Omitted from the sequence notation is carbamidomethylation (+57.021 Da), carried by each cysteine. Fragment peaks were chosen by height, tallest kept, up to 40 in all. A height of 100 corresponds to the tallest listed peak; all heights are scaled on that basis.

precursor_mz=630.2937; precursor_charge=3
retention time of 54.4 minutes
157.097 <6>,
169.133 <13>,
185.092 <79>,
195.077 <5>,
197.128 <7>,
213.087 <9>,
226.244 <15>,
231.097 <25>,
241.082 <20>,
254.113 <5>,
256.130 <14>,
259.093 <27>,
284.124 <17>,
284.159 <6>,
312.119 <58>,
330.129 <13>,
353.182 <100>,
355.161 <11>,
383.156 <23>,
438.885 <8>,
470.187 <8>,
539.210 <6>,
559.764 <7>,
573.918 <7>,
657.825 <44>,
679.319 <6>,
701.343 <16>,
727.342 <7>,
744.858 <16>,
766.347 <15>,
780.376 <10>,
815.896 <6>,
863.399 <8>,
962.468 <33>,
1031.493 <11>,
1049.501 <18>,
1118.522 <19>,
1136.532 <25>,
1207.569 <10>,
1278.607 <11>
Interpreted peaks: nothing assigned
Peptide matches: unknown

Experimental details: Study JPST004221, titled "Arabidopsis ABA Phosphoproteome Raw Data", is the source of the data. Organism: Arabidopsis thaliana. Conditions of this sample: strain: Col-0; genotype: wild type; material: root; treatment: abscisic acid (ABA); dose: 50 µM; time: 0 min; extract: phosphopeptide enrichment (HAMMOC). Proteolytic enzyme: trypsin. Spectra from Q Exactive, fragmentation method HCD.